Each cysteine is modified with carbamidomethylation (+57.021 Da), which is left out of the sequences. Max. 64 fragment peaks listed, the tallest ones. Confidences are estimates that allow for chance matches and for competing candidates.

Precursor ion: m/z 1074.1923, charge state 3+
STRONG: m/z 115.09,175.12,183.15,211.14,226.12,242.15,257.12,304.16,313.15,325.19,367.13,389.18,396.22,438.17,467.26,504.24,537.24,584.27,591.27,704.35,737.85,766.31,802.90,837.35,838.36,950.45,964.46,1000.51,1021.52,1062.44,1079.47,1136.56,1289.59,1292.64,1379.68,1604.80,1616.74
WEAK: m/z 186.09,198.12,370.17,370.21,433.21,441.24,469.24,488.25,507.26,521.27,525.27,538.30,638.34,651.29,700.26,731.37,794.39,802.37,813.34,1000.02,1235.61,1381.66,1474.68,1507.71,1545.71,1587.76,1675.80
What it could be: {"DNHAVNDALEPINAAAPQSGVDAFVLSAEER": 0.99}
Mods: none | Molecular formula: C137H214N40O50 | Bonds covered: 24 of 30 | Precursor neutral mass: 3219.555 Da
Fragment matches: b10 = 1079.47; y15 = 1604.80; y15++ = 802.90; b14++ = 737.85; internal-PQ = 226.12; b9 = 950.45; y10 = 1136.56; y13 = 1379.68; y5 = 591.27; internal-PIN = 325.19; y9 = 1021.52; y6 = 704.35; y12 = 1292.64; b8 = 837.35; internal-PINA = 396.22; internal-PQS = 313.15; b5 = 537.24; b16 = 1616.74; internal-PI-CO = 183.15; b4 = 438.17; internal-NAA = 257.12; internal-PQSGVD = 584.27; y2 = 304.16; b7 = 766.31; b10-NH3 = 1062.44; internal-PINAA = 467.26; y1 = 175.12; b3 = 367.13; y4 = 504.24; b12 = 1289.59; internal-PI = 211.14; y15-NH3++ = 794.39; internal-PQ-CO = 198.12; y16 = 1675.80; b6 = 651.29; b15 = 1545.71; internal-PQSGV = 469.24; y14 = 1507.71; internal-NA = 186.09; y11 = 1235.61; b14 = 1474.68; y3 = 433.21; y15-NH3 = 1587.76

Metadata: Peptides were generated by digestion with trypsin. The instrument was Q Exactive, and the fragmentation method was HCD.